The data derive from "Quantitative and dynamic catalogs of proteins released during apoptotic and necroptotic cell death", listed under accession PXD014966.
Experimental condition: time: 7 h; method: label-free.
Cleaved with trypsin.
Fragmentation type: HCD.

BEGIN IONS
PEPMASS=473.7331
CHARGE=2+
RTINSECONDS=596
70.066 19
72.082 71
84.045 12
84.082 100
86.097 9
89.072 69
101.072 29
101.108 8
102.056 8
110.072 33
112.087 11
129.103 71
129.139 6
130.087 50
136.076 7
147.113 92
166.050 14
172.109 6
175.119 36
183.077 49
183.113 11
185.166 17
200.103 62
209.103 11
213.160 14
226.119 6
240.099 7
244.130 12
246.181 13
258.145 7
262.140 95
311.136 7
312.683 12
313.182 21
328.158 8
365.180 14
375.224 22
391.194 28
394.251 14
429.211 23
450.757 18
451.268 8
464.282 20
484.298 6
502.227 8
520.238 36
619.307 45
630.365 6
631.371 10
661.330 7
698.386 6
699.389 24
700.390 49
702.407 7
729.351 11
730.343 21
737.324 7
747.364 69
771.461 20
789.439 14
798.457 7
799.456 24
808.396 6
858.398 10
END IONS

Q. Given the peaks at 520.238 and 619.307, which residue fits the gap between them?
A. Subtraction gives 99.069, which matches the residue mass of valine (V) (99.068).

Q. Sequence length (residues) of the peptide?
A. 8 residues long.

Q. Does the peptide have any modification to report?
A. Modifications to report: none.

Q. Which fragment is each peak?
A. 175.119 (y1), 391.194 (y3), 520.238 (y4), 619.307 (y5), 747.364 (y6), 200.103 (b2), 502.227 (y4-H2O), 729.351 (y6-H2O), 730.343 (y6-NH3), 365.180 (y6-H2O 2+), 858.398 (y7-NH3), 429.211 (y7-H2O 2+), 183.077 (b2-NH3), 311.136 (b3-NH3), 172.109 (a2), 72.082 (imm V), 84.045 (imm E-H2O), 101.072 (imm Q), 102.056 (imm E), 112.087 (imm R-NH3)

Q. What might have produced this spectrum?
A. AQQVESER [0.99]

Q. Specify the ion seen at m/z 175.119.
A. Peak at m/z 175.119, assigned y1: the last residue (R), charge 1+.

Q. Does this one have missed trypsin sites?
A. The peptide contains none.

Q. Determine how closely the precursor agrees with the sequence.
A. Since the calculated m/z is 473.7331, the error works out to +0.1 ppm.